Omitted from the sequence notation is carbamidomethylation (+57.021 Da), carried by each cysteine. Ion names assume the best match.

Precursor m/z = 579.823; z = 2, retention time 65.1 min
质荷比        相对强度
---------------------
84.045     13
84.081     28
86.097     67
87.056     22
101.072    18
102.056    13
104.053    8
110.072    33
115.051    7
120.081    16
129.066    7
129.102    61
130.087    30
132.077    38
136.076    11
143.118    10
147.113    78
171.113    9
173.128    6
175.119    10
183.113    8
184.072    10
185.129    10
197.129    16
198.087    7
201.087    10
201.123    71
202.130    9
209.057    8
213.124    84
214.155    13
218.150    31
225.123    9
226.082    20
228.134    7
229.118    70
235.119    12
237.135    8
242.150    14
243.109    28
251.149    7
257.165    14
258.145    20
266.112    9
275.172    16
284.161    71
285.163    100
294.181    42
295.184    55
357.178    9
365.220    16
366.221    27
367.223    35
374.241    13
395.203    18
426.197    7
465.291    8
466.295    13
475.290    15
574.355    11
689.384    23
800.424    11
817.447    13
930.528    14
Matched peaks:
y1+	147.113
y2+	275.172
y3+	374.241
y4+	475.290
y5+	574.355
y6+	689.384
y7+	817.447
y8+	930.528
b2+	229.118
y1-H2O+	129.102
y1-NH3+	130.087
y2-NH3+	258.145
y7-NH3+	800.424
a2+	201.123
internal-IQD	357.178
immonium E-H2O	84.045
immonium K-NH3	84.081
immonium L/I	86.097
immonium Q	101.072
immonium E	102.056
Candidate: VEIQDVTVQK, 99%
Chemical formula: C50H87N13O18; Explained intensity: 40%; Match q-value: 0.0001; Species: Caenorhabditis elegans; Precursor neutral mass: 1157.631 Da; Order taken from the database: V1-E2

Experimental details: Species listed for the study: Caenorhabditis elegans and Homo sapiens. The proteins underwent trypsin digestion. These are HCD spectra acquired on Q Exactive HF.